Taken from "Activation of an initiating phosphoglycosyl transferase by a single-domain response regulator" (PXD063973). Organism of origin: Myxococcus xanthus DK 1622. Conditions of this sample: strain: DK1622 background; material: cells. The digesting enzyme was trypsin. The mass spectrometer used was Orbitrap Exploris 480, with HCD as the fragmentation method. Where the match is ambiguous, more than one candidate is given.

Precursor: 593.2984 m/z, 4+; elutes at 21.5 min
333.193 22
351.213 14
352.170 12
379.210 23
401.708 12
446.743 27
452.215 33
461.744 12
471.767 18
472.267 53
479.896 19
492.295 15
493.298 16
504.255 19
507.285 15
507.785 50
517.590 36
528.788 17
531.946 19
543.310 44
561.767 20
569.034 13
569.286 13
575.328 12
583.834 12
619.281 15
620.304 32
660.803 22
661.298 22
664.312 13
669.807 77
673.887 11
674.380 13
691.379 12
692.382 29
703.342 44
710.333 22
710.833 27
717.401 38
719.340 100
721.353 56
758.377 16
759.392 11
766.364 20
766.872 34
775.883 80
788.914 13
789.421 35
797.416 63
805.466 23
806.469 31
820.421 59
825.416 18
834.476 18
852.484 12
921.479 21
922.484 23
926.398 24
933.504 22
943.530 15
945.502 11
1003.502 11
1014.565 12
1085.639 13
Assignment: PPGEAPATVLVTDDDERFRER
ID confidence: firm
Precursor error: +1.4 ppm | Backbone bonds with an ion: 11 of 20 | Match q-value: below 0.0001 | From protein: DNA-binding response regulator, Fis family (MXAN_6224, Q1CZ18) | Position in protein: 2-22 | Protein's organism: Myxococcus xanthus | Observed mass: 2369.164 Da | Residues the ladder does not order: P2-A5, P6-A7, E16-R21
Peak labels:
- 719.34: y11++
- 775.88: y12++
- 669.81: y10++
- 820.42: b9
- 721.35: b8
- 703.34: b8-H2O
- 517.59: y12+++
- 766.87: y12-H2O++
- 452.22: b5
- 620.30: b7
- 710.83: y11-NH3++
- 446.74: y6++
- 710.33: y11-H2O++
- 661.30: y10-NH3++
- 933.50: b10
- 660.80: y10-H2O++
- 561.77: y8++
- 504.26: y7++
- 479.90: y11+++
- 825.42: y13++
- 758.38: y20+++
- 619.28: y9++
- 569.29: y20++++ isotope
- 569.03: y20++++
- 1014.57: b11-H2O